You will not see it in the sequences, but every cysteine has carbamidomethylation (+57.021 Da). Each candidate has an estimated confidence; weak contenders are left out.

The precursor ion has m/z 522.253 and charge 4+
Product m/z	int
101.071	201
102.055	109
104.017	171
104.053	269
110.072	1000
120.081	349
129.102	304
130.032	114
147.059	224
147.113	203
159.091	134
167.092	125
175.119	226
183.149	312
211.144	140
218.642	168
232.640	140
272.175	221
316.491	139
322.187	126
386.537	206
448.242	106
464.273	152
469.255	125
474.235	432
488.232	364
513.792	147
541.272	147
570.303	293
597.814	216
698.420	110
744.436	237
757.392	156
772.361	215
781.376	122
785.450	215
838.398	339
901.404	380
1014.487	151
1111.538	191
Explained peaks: 175.12 y1 +R | 322.19 y2 +F | 469.26 y3 +F | 570.30 y4 +T | 772.36 y6 +SD | 901.40 y7 +E | 1014.49 y8 +L | 1111.54 y9 +P | 464.27 b4 | 232.64 b4++ | 781.38 b7 +MAD | 838.40 b8 +G | 488.23 b9++ +H | 183.15 internal PL-CO | 211.14 internal PL | 102.06 E immonium | 104.05 M immonium | 110.07 H immonium | 120.08 F immonium
Proposed peptide: HRAVMADGHPLESDTFFR (99%)
Elemental formula: C91H136N28O27S
Share of listed intensity explained: 56%
Bonds covered: 11 of 17
Observed mass: 2084.983 Da

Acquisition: Species sampled: Homo sapiens. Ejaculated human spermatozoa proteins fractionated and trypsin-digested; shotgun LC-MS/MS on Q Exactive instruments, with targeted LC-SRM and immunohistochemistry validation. The enzyme used for digestion was trypsin. The fragments were produced by HCD.